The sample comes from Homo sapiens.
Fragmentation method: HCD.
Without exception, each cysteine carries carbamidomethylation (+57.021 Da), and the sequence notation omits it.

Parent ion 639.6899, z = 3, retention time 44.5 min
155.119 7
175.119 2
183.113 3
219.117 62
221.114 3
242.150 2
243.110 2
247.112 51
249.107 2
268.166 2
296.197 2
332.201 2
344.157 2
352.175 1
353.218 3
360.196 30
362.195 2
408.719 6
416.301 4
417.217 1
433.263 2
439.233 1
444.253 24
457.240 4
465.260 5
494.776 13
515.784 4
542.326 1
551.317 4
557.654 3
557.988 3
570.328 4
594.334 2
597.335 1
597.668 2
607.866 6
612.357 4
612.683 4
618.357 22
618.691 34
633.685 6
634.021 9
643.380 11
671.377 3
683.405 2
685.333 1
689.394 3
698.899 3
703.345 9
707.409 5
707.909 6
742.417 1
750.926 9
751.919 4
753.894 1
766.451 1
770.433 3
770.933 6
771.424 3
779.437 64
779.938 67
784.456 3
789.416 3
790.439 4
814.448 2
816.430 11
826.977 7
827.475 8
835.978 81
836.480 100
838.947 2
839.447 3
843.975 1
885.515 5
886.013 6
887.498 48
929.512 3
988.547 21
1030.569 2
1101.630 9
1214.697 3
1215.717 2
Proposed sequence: M[Oxidation]VLGSQALLTPTSADKLR [98%]
Modified residues: oxidation on M1 | Theoretical neutral mass: 1916.0401 Da | Source protein: 2-hydroxyacyl-CoA lyase 2 (ILVBL, A1L0T0) | Location: 288-305 | Taxon: Homo sapiens | Neutral mass: 1916.048 Da
What each peak is:
- 175.119: y1
- 183.113: b2-CH4SO
- 219.117: a2
- 247.112: b2
- 296.197: b3-CH4SO
- 332.201: a3
- 344.157: int(GSQA)
- 353.218: b4-CH4SO
- 360.196: b3
- 416.301: y3
- 417.217: b4
- 444.253: y8++
- 494.776: y9++
- 551.317: y10++
- 557.654: y16+++
- 557.988: y16+++ isotope
- 607.866: y11++
- 618.357: parent-CH4SO+++
- 618.691: parent-CH4SO+++ isotope
- 633.685: parent-H2O+++
- 634.021: parent-NH3+++
- 643.380: y12++
- 685.333: b7-H2O
- 689.394: y6
- 698.899: y13-NH3++
- 703.345: b7
- 707.409: y13++
- 707.909: y13++ isotope
- 742.417: y14-NH3++
- 750.926: y14++
- 770.433: y15-H2O++
- 770.933: y15-H2O++ isotope
- 779.437: y15++
- 779.938: y15++ isotope
- 790.439: y7
- 816.430: b8
- 826.977: y16-H2O++
- 827.475: y16-H2O++ isotope
- 835.978: y16++
- 836.480: y16++ isotope
- 885.515: y17++
- 886.013: y17++ isotope
- 887.498: y8
- 929.512: b9
- 988.547: y9
- 1030.569: b10
- 1101.630: y10